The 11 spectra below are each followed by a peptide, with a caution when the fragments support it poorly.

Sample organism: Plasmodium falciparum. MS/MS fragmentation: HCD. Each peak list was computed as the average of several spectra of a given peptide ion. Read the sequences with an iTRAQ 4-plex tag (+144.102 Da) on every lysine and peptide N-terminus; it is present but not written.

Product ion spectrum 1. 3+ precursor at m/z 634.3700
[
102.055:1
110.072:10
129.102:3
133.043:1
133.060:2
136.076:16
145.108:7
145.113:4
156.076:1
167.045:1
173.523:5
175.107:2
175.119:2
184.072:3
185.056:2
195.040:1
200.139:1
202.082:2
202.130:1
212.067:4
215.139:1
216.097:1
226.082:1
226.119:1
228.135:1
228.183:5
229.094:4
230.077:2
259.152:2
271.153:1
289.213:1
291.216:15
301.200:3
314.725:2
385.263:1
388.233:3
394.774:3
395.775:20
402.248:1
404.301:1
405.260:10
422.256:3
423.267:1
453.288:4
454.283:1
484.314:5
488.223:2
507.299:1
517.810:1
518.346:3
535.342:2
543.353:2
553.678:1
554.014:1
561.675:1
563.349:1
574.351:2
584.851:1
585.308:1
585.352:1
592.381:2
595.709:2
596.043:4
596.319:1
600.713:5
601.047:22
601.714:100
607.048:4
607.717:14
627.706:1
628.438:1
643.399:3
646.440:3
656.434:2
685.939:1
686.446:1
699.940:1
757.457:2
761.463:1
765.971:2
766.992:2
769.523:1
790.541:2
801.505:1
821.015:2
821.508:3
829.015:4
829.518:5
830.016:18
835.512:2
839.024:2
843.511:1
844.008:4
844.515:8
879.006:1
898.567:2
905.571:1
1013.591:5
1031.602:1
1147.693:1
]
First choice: GS[Phospho]KILEDKINK, near certain
Peak assignments:
ion	m/z
E immonium	102.055
intact tag	145.108
int(IN-CO)	200.139
b1	202.130
int(IN)	228.135
b2-H3PO4	271.153
y1	291.216
b5-H3PO4²⁺	385.263
y2-NH3	388.233
y4²⁺	395.775
y2	405.260
y5²⁺	453.288
b7-H3PO4²⁺	507.299
y6²⁺	517.810
y3	518.346
b3-H3PO4	543.353
y7²⁺	574.351
parent-H3PO4³⁺	601.714
b8-H3PO4²⁺	643.399
b4-H3PO4	656.434
b9-H3PO4²⁺	699.940
y9²⁺	766.992
b5-H3PO4	769.523
y4	790.541
y10-H3PO4²⁺	801.505
b6-H3PO4	898.567
y5	905.571
b7-H3PO4	1013.591
y7	1147.693

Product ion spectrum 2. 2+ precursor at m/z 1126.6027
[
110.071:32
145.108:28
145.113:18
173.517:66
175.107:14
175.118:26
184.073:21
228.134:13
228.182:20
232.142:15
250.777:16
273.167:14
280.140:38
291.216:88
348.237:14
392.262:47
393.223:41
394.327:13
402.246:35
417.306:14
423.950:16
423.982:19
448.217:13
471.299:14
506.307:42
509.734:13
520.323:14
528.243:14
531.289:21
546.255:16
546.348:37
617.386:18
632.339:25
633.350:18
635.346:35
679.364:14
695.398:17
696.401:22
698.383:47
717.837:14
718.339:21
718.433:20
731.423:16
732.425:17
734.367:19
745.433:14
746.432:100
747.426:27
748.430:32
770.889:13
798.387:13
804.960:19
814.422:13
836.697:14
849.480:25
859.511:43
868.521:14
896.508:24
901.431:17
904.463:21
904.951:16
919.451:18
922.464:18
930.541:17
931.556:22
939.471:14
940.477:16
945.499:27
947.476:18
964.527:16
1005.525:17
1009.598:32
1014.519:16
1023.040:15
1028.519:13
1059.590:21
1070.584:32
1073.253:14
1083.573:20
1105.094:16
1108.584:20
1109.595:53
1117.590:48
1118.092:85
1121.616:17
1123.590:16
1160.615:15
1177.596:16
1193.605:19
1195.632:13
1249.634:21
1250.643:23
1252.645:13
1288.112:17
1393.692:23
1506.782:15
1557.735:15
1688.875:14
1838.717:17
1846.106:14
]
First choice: KEAEIAETENTLENTK, near certain
Peak assignments:
ion	m/z
intact tag	145.108
y1	291.216
y2	392.262
b1	417.306
y3	506.307
b2	546.348
b3	617.386
y4	635.346
a4	718.433
b4	746.432
b4 13C	747.426
y5	748.430
y6	849.480
b5	859.511
b14-NH3²⁺	922.464
b6	930.541
b7	1059.590
parent-H2O²⁺	1117.590
parent-NH3²⁺	1118.092
y9	1193.605
y11	1393.692
y12	1506.782

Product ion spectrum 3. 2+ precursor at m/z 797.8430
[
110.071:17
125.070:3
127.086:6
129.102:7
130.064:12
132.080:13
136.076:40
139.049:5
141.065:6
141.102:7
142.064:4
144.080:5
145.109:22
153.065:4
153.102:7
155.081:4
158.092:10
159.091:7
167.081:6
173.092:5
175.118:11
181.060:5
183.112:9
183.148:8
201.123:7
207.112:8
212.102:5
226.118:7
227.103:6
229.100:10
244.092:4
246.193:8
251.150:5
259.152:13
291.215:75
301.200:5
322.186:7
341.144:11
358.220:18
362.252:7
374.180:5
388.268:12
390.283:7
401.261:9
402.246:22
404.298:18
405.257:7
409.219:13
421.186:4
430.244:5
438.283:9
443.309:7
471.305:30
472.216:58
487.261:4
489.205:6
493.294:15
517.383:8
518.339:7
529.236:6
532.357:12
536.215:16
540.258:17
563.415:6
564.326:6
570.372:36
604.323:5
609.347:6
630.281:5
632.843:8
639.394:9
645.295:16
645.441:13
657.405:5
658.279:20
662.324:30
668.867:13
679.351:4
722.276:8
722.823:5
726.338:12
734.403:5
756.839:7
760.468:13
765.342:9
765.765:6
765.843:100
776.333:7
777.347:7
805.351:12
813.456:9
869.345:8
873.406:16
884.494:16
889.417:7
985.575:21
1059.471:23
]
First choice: M[Oxidation]EDGEFWMSFR, very likely
Peak assignments:
ion	m/z
intact tag	145.109
y1-NH3	158.092
W immonium	159.091
y1	175.118
y2	322.186
y3	409.219
b2	421.186
b3-CH4SO	472.216
b4-CH4SO	529.236
b3	536.215
y4	540.258
b5-CH4SO	658.279
b5	722.276
y5	726.338
parent-CH4SO²⁺	765.843
b6-CH4SO	805.351
b6	869.345
y6	873.406
y8	1059.471

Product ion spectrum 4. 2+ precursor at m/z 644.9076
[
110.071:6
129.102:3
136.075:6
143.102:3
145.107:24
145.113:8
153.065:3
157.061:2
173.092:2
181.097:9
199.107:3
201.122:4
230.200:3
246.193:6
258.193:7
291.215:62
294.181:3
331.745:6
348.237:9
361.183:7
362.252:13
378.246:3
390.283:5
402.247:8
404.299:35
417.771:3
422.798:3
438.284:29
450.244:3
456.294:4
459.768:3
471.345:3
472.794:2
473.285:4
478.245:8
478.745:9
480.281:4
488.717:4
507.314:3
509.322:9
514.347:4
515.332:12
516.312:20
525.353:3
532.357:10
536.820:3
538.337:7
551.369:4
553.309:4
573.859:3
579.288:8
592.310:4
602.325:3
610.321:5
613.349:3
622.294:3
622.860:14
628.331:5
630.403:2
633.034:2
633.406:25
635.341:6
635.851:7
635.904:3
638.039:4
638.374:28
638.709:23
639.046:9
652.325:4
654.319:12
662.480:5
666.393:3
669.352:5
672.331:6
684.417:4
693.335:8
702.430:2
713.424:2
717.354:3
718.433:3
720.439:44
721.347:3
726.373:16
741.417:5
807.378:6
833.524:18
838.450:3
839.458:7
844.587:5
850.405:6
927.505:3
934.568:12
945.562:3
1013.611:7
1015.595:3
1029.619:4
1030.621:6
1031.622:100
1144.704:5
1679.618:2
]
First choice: IPTISTQLK, near certain
Peak assignments:
ion	m/z
intact tag	145.107
int(PT-H2O)	181.097
int(PT)	199.107
int(IS)	201.122
a1	230.200
b1	258.193
y1	291.215
y2	404.299
b3-H2O	438.284
b3	456.294
y8-H2O²⁺	507.314
y3-H2O	514.347
y3-NH3	515.332
y8²⁺	516.312
y3	532.357
b4-H2O	551.369
int(PTISTQ)	628.331
y4	633.406
parent-H2O²⁺	635.904
y5-H2O	702.430
y5	720.439
y6	833.524
y7	934.568
y8-H2O	1013.611
y8	1031.622

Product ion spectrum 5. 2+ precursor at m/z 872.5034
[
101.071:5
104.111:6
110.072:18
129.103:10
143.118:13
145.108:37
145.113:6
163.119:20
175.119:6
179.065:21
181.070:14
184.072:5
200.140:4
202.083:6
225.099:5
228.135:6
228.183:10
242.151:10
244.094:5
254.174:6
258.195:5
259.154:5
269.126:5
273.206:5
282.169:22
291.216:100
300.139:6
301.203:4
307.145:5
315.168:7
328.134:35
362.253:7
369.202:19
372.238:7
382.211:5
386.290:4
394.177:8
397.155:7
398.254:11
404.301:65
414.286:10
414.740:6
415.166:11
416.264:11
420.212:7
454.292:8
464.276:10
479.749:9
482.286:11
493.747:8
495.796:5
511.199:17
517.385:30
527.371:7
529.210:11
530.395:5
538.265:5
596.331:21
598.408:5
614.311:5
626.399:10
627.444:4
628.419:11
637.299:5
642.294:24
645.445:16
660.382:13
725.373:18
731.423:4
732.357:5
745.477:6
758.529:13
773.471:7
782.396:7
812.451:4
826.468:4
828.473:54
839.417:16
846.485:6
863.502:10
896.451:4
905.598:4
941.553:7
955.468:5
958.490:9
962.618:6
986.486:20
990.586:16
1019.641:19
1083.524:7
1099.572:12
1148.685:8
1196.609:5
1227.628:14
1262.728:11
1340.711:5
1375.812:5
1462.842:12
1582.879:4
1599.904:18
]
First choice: HSLNEGGFLQIIK, near certain
Peak assignments:
ion	m/z
Q immonium	101.071
H immonium	110.072
intact tag	145.108
int(LN-CO)	200.140
int(LN)	228.135
int(LQ)	242.151
int(NE)	244.094
a1	254.174
y1-H2O	273.206
b1	282.169
y1	291.216
int(SLN)	315.168
b2	369.202
y2-H2O	386.290
y2	404.301
b7²⁺	420.212
a3	454.292
b3-H2O	464.276
b3	482.286
b8²⁺	493.747
y3	517.385
b4	596.331
y4-NH3	628.419
y4	645.445
b5	725.373
y5	758.529
b6	782.396
b7	839.417
parent-H2O²⁺	863.502
y6	905.598
a8	958.490
y7	962.618
b8	986.486
y8	1019.641
b9	1099.572
y9	1148.685
b10	1227.628
y10	1262.728
b11	1340.711
y11	1375.812
y12	1462.842

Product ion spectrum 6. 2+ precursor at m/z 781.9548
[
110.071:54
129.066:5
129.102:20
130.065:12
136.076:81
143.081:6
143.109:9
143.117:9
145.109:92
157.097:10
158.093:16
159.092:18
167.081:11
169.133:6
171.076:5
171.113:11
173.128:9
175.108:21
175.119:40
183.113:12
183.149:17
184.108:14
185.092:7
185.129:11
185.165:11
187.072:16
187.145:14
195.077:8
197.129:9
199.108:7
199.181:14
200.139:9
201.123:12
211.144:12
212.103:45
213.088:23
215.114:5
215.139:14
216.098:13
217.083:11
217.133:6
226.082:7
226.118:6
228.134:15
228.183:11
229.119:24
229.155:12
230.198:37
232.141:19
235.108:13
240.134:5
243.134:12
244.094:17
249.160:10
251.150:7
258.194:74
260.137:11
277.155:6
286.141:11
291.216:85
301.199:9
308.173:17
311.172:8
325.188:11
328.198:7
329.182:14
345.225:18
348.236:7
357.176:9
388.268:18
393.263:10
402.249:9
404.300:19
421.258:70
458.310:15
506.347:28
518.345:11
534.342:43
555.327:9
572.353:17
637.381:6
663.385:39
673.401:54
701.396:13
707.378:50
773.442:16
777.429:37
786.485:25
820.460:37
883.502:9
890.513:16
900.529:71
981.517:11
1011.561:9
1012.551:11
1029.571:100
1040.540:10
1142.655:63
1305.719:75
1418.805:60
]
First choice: LYIENITNLLGR, near certain
Peak assignments:
ion	m/z
Y immonium	136.076
int(LG-CO)	143.117
intact tag	145.109
y1-NH3	158.093
int(LG)	171.113
y1	175.119
int(IT-CO)	187.145
int(IT-H2O)	197.129
int(NI-CO)	200.139
y2-NH3	215.114
int(IT)	215.139
int(TN)	216.098
int(EN-H2O)	226.082
int(NI)	228.134
a1	230.198
y2	232.141
int(IE)	243.134
int(EN)	244.094
int(YI-CO)	249.160
b1	258.194
int(YI)	277.155
int(NIT-H2O)	311.172
y3-NH3	328.198
int(NIT)	329.182
y3	345.225
int(IEN)	357.176
a2	393.263
b2	421.258
y4	458.310
a3	506.347
b3	534.342
y5-NH3	555.327
y5	572.353
b4	663.385
y6	673.401
parent-NH3²⁺	773.442
b5	777.429
y7	786.485
y8-NH3	883.502
b6	890.513
y8	900.529
y9-H2O	1011.561
y9-NH3	1012.551
y9	1029.571
y10	1142.655
y11	1305.719

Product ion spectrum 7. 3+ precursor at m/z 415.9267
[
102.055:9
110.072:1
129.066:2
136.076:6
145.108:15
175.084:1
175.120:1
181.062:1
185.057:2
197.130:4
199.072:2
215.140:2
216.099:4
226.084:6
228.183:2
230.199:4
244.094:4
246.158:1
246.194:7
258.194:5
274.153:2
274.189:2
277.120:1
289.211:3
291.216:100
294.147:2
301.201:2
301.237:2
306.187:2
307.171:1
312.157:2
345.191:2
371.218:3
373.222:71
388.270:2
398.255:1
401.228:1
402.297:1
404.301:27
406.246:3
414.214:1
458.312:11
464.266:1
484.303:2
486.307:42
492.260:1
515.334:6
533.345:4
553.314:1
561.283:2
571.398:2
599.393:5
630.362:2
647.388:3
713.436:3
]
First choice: IDLLNELK, likely / IDLINEIK, long shot
Peak assignments under the best match:
ion	m/z
E immonium	102.055
intact tag	145.108
int(NE-CO)	216.099
int(NE-H2O)	226.084
a1	230.199
int(NE)	244.094
b1	258.194
y1-NH3	274.189
y1	291.216
b2	373.222
y2	404.301
a3	458.312
b3	486.307
y3-H2O	515.334
y3	533.345
a4	571.398
b4	599.393
y4-NH3	630.362
y4	647.388
b5	713.436

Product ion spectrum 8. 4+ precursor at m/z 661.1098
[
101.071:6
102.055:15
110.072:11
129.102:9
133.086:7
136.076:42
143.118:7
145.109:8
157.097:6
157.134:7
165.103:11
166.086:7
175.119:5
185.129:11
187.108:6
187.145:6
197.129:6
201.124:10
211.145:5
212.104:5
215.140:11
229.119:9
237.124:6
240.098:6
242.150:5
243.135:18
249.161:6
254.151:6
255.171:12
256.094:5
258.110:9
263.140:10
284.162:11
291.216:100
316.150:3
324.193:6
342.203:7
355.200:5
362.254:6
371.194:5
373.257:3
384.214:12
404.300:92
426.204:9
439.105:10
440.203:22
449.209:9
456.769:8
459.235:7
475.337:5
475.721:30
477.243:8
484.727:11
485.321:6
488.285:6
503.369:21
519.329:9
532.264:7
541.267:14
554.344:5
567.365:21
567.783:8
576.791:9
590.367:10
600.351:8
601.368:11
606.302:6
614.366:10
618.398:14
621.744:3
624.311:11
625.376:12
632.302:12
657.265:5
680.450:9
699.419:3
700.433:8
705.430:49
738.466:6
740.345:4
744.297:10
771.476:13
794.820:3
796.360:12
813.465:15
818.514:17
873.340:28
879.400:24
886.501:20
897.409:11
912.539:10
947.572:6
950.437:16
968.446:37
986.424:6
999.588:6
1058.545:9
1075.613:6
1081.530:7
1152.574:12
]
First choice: GTSSFDGTAIALSTLEQISDVIK, near certain
Peak assignments:
ion	m/z
Q immonium	101.071
E immonium	102.055
intact tag	145.109
y1	291.216
int(ISD)	316.150
int(LEQ)	371.194
y2	404.300
b4-H2O	459.235
b4	477.243
y3	503.369
y4-NH3	601.368
b5-H2O	606.302
y4	618.398
b5	624.311
y5	705.430
b7	796.360
y6	818.514
b8-H2O	879.400
b8	897.409
b9-H2O	950.437
b9	968.446
y8	1075.613
b10	1081.530
b11	1152.574

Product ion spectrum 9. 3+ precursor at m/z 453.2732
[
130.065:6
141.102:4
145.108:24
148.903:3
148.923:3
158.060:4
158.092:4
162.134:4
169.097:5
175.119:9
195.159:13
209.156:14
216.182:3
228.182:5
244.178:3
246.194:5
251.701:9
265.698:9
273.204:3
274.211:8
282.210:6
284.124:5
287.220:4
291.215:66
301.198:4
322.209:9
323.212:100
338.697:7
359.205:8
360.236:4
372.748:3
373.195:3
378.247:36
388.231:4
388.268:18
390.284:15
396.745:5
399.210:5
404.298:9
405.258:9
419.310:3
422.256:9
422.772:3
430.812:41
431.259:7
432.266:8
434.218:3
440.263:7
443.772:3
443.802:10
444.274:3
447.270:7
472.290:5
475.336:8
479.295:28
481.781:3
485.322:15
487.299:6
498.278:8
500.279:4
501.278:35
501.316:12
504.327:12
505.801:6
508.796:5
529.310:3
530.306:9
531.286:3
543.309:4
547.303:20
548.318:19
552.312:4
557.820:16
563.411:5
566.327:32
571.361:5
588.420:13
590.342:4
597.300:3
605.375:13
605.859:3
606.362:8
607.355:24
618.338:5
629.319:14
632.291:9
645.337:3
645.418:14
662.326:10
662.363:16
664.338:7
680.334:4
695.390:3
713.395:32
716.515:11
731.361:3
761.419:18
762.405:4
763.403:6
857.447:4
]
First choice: KLDFSTSK, near certain
Peak assignments:
ion	m/z
intact tag	145.108
b1²⁺	209.156
b2²⁺	265.698
y1-H2O	273.204
y1	291.215
b3²⁺	323.212
y2-H2O	360.236
y2	378.247
b4-NH3²⁺	388.231
b4²⁺	396.745
b5-H2O²⁺	431.259
b5²⁺	440.263
parent-H2O³⁺	447.270
y3	479.295
b6-H2O²⁺	481.781
y4-H2O	548.318
y4	566.327
b3	645.418
y5-H2O	695.390
y5	713.395

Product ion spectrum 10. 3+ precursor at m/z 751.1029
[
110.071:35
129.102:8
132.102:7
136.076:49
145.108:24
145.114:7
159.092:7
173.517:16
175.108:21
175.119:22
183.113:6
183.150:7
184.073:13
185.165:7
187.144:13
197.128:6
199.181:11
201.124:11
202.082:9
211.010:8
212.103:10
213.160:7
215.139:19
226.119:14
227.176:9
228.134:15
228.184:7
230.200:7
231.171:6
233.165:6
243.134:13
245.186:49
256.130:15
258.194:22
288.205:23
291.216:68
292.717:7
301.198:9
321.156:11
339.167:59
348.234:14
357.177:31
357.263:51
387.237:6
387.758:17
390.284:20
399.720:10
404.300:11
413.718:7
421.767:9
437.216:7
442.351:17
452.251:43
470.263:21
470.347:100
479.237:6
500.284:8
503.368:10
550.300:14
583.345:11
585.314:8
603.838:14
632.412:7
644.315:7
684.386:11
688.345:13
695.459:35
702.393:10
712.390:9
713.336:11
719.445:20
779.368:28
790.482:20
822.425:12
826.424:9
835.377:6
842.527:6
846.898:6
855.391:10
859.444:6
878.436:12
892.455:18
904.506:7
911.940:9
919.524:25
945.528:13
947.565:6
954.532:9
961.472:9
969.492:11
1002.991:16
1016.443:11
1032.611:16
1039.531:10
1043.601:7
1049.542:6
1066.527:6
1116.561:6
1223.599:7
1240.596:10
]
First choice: IVLPQFSNYVKDNTVLI, near certain
Peak assignments:
ion	m/z
y1	132.102
Y immonium	136.076
intact tag	145.108
y2-H2O	227.176
a1	230.200
y2	245.186
b1	258.194
b2	357.263
a3	442.351
b3	470.347
b5	695.459
b6	842.527
b14-H2O²⁺	945.528
b14²⁺	954.532
b8	1043.601

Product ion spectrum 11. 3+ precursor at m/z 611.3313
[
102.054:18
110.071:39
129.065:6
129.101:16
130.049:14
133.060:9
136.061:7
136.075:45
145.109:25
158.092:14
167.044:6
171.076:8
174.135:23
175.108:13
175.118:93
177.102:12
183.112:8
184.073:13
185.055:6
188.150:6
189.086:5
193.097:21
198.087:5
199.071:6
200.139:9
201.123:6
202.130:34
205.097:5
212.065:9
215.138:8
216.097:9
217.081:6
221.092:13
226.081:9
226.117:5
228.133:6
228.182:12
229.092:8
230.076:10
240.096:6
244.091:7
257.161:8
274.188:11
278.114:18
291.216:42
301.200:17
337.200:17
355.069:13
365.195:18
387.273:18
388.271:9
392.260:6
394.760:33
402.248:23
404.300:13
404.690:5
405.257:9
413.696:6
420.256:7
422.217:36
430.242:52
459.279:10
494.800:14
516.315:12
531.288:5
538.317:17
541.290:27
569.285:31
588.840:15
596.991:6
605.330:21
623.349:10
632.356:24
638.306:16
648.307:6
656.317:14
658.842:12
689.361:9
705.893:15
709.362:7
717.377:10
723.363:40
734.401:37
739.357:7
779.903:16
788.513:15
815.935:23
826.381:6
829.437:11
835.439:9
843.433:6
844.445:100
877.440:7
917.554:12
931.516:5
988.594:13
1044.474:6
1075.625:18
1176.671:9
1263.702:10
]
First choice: GYGFSTSAEKEIVR, near certain
Peak assignments:
ion	m/z
E immonium	102.054
Y immonium	136.075
intact tag	145.109
y1-NH3	158.092
int(ST-H2O)	171.076
a1	174.135
y1	175.118
int(GF-CO)	177.102
int(ST)	189.086
int(YG-CO)	193.097
b1	202.130
int(GF)	205.097
int(YG)	221.092
y2-NH3	257.161
y2	274.188
a2	337.200
b2	365.195
y3	387.273
y3 13C	388.271
y5²⁺	394.760
int(EK)	402.248
b3	422.217
y6²⁺	459.279
y7²⁺	494.800
y4	516.315
int(EKE)	531.288
y8²⁺	538.317
a4	541.290
b4	569.285
y9²⁺	588.840
parent-H2O³⁺	605.330
y10-H2O²⁺	623.349
y10²⁺	632.356
b5-H2O	638.306
b5	656.317
b10²⁺	658.842
y11²⁺	705.893
b11²⁺	723.363
y12²⁺	734.401
b6-H2O	739.357
b12²⁺	779.903
y5	788.513
y13²⁺	815.935
b7-H2O	826.381
b13²⁺	829.437
y6	917.554
y7	988.594
b9	1044.474
y8	1075.625
y9	1176.671
y10	1263.702